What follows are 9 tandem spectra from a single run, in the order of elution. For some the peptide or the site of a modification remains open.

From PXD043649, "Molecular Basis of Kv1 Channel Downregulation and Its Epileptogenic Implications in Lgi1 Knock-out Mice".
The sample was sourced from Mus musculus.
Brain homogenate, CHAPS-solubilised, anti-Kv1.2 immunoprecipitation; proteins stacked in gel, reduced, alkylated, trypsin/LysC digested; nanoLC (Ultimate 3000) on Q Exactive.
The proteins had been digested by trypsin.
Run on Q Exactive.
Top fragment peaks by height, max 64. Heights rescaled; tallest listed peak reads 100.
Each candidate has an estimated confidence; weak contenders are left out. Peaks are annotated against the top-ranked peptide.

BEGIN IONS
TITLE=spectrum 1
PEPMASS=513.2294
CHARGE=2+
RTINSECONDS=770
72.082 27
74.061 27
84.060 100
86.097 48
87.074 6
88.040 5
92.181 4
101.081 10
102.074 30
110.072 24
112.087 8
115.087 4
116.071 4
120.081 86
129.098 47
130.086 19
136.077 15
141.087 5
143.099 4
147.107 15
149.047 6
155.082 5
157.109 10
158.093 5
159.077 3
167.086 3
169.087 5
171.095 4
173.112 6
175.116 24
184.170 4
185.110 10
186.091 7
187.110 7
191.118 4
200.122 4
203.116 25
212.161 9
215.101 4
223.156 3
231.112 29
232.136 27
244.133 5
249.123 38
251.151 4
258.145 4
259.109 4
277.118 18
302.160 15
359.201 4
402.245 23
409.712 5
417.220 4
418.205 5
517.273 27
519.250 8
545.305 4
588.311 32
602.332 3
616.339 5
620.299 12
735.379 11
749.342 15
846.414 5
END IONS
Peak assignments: none made
Possible sequences: no peptide assigned

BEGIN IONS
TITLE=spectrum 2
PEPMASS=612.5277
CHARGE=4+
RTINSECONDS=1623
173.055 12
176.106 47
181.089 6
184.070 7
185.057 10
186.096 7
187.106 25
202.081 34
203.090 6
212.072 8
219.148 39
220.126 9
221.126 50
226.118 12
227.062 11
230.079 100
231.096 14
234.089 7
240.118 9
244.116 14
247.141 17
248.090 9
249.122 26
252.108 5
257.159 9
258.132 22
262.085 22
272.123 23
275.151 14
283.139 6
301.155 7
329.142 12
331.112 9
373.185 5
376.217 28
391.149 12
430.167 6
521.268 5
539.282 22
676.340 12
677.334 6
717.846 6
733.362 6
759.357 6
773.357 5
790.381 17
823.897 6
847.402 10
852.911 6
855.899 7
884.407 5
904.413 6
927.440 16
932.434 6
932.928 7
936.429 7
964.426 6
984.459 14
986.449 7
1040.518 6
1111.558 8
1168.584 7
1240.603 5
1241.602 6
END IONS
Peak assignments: 173.055 [b2]; 226.118 [y5^3]; 257.159 [y2-H2O]; 272.123 [b3]; 376.217 [y3]; 521.268 [y4-H2O]; 539.282 [y4]; 676.340 [y5]; 717.846 [y11^2]; 773.357 [y6-NH3]; 790.381 [y6]; 884.407 [y14^2]; 927.440 [y7]; 964.426 [y15^2]; 1040.518 [y8]; 1111.558 [y9]; 1240.603 [y10]; 1241.602 [y10 iso1]
Possible sequences:
1) GDVFTC[Carbamidomethyl]SVM[Oxidation]H[Carbamidomethyl]EALHNHYTQK (prob. 0.60)
2) GDVFTC[Carbamidomethyl]SVM[Oxidation]HE[Carbamidomethyl]ALHNHYTQK (prob. 0.05)
3) other (prob. 0.35)

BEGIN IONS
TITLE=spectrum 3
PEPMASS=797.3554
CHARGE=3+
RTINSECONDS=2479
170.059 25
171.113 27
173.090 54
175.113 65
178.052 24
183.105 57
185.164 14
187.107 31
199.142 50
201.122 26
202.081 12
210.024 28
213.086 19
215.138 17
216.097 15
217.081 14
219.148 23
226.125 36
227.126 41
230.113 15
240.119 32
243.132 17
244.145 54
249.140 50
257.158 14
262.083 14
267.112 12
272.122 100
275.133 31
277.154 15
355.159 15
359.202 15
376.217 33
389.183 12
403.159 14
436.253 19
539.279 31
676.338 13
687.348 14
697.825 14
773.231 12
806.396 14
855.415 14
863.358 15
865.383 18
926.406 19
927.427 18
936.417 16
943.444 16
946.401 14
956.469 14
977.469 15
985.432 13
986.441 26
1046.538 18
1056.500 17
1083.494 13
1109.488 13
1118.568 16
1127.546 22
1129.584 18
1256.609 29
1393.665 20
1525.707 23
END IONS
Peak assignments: 257.158 [y2-H2O]; 272.122 [b3]; 376.217 [y3]; 539.279 [y4]; 676.338 [y5]; 926.406 [b16^2]; 943.444 [y7]; 986.441 [y16^2]; 1127.546 [y9]; 1256.609 [y10]; 1393.665 [y11]
Possible sequences:
1) GDVFTC[Carbamidomethyl]SVMHEALH[Oxidation]NHYTQK (prob. 0.30)
2) GDVFTC[Carbamidomethyl]SVM[Oxidation]HEALHNHYTQK (prob. 0.05)
3) other (prob. 0.65)

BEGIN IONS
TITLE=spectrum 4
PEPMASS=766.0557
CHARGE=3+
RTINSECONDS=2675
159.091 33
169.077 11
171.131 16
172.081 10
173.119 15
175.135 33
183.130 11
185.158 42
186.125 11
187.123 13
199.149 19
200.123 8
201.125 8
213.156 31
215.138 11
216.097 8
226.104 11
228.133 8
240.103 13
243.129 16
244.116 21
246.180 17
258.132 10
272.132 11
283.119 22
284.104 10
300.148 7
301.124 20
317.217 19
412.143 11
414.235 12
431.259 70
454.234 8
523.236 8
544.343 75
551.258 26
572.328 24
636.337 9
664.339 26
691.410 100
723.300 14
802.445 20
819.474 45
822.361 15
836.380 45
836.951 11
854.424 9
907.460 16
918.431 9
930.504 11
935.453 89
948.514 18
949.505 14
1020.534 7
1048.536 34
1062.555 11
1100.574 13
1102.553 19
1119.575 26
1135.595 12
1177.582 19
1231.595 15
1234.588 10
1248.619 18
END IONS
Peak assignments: 802.445 [y13^2]; 907.460 [a7]; 918.431 [b7-NH3]; 935.453 [b7]; 1020.534 [a8]; 1048.536 [b8]; 1102.553 [b9-NH3]; 1119.575 [b9]; 1231.595 [b10-NH3]; 1248.619 [b10]
Possible sequences:
1) QLQERLELAEQKLQQTM[Oxidation]R plus a potassium ion in place of a proton (+37.956 Da), site not determined (prob. 0.40)
2) other (prob. 0.60)

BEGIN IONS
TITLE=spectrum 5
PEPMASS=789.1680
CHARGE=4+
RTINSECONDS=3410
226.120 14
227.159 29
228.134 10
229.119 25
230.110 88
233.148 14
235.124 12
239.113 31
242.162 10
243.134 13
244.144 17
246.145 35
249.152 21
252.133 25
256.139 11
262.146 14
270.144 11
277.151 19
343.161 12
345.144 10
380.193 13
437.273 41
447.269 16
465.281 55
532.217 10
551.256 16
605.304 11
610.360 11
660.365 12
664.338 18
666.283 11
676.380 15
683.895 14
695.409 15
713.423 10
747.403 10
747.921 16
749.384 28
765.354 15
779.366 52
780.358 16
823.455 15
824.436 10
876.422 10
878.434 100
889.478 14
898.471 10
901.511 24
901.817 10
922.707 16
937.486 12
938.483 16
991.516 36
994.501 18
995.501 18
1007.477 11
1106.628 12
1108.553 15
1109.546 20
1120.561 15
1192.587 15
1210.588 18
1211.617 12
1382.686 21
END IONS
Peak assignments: 233.148 [b4^2]; 447.269 [b4-H2O]; 465.281 [b4]; 605.304 [b11^2]; 676.380 [b6]; 823.455 [b7]; 889.478 [y9]; 937.486 [b8]; 994.501 [b9]; 995.501 [b9 iso1]; 1108.553 [b10]; 1192.587 [b11-NH3]
Possible sequences:
1) IITHPNFNGNTLDNDIMLIKLSSPATLNS (prob. 0.90)
Modified residues: none
Matched intensity: 17%

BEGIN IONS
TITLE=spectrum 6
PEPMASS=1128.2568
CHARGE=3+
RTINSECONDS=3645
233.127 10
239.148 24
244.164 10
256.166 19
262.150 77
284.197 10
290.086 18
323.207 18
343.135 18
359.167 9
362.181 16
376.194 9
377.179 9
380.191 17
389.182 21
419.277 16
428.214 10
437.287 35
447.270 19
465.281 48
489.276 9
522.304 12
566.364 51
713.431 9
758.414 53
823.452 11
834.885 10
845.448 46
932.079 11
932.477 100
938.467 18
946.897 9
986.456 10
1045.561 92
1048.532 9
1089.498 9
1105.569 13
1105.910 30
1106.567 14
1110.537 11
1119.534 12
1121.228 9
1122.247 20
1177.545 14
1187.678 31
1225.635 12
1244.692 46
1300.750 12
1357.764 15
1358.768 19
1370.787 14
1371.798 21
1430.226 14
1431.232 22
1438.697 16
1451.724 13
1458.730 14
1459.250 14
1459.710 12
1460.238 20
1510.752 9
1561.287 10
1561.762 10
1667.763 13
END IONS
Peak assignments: 262.150 [y2]; 359.167 [y3-NH3]; 376.194 [y3]; 437.287 [a4]; 447.270 [b4-H2O]; 465.281 [b4]; 489.276 [y4]; 758.414 [y7]; 823.452 [b7]; 845.448 [y8]; 932.477 [y9]; 1045.561 [y10]; 1122.247 [precursor-H2O^3]; 1561.287 [b28^2]
Possible sequences:
1) IITHPNFNGNTLDND[Carbamidomethyl]IM[Oxidation]LIKLSSPATLNSR (prob. 0.15)
2) IITHPNFNGNTLD[Carbamidomethyl]NDIM[Oxidation]LIKLSSPATLNSR (prob. 0.15)
3) IITHPNFNGNTLDNDIM[Oxidation]LIK[Carbamidomethyl]LSSPATLNSR (prob. 0.05)
4) other (prob. 0.65)

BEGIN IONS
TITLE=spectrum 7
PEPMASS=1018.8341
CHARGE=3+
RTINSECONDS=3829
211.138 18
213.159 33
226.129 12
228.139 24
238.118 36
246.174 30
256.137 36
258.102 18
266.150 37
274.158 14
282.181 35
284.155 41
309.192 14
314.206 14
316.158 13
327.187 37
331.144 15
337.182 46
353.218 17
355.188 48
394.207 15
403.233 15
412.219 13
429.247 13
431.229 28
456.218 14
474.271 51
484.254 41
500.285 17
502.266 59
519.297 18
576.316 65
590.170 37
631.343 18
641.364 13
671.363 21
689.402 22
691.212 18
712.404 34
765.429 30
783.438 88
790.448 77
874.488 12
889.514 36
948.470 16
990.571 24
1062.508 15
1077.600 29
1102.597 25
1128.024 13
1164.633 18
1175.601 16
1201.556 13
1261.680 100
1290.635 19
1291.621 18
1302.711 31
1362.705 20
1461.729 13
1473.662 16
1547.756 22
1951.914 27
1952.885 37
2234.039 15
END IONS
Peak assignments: 282.181 [internal PLA]; 314.206 [internal VTL]; 331.144 [internal LGC[Carbamidomethyl]]; 502.266 [y4-NH3]; 519.297 [y4]; 576.316 [y5]; 689.402 [y6]; 790.448 [y7]; 889.514 [y8]; 990.571 [y9]; 1077.600 [y10]; 1164.633 [y11]; 1290.635 [y25^2]
Possible sequences:
1) AQ[Deamidated]TTAPSVYPLAPGC[Carbamidomethyl]GDTTSSTVTLGC[Carbamidomethyl]LVK as its M+1 isotope (prob. 0.55)
2) AQTTAPSVYPLAPGC[Carbamidomethyl]GDTTSSTVTLGC[Carbamidomethyl]LVK as its M+2 isotope (prob. 0.30)

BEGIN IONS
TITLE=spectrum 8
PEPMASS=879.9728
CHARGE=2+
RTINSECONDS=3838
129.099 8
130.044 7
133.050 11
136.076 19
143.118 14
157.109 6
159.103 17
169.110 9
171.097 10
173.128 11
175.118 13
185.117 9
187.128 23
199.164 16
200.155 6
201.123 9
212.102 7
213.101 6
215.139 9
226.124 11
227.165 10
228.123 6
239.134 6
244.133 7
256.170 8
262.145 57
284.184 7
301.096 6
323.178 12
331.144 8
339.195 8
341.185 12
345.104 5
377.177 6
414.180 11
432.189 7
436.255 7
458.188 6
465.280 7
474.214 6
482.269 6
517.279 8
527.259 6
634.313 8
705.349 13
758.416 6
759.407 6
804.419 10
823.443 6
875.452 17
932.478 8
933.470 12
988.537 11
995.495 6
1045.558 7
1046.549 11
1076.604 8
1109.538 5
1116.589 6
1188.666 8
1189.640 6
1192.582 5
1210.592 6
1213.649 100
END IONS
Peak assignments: 143.118 [a2]; 157.109 [y1-H2O]; 175.118 [y1]; 331.144 [b3]; 414.180 [b4-H2O]; 432.189 [b4]; 527.259 [b5-H2O]; 634.313 [y4]; 705.349 [y5]; 804.419 [y6]; 875.452 [y7]; 988.537 [y8]; 1116.589 [y9]; 1213.649 [y10]
Possible sequences:
1) LGC[Carbamidomethyl]TLPQLAVAWC[Carbamidomethyl]LR as its M+1 isotope (prob. 0.99)
Modified residues: carbamidomethylation on C3 and carbamidomethylation on C13
Matched intensity: 33%

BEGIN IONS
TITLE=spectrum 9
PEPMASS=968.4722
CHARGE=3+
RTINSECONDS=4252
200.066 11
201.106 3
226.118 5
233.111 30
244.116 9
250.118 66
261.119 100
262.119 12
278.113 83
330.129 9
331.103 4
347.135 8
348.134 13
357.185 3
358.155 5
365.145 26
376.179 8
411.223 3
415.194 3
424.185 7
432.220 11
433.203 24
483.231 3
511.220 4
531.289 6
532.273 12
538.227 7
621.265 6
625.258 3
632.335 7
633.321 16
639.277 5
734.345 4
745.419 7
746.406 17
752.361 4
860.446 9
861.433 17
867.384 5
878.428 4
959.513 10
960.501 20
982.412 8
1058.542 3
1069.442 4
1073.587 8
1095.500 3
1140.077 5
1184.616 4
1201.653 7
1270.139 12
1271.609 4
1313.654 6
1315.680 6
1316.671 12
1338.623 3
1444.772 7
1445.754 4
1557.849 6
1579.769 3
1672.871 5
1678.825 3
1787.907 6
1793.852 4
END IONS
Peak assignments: 250.118 [a2]; 278.113 [b2]; 347.135 [b3-H2O]; 365.145 [b3]; 376.179 [y3]; 415.194 [y4-H2O]; 424.185 [internal PYY]; 433.203 [y4]; 511.220 [internal YSPY]; 532.273 [y5]; 538.227 [internal PYYN]; 625.258 [b5]; 633.321 [y6]; 639.277 [internal PYYNT]; 746.406 [y7]; 752.361 [internal PYYNTI]; 861.433 [y8]; 960.501 [y9]; 1058.542 [y19^2]; 1073.587 [y10]; 1140.077 [y20^2]; 1184.616 [y11-NH3]; 1201.653 [y11]; 1270.139 [y22^2]; 1313.654 [y23^2]; 1316.671 [y12]; 1444.772 [y13]; 1557.849 [y14]; 1672.871 [y15]; 1787.907 [y16]
Possible sequences:
1) NYSPYYNTIDDLKDQIVDLTVGNN[Deamidated]K (prob. 0.65)
2) NYSPYYNTIDDLKDQIVDLTVGN[Deamidated]NK (prob. 0.30)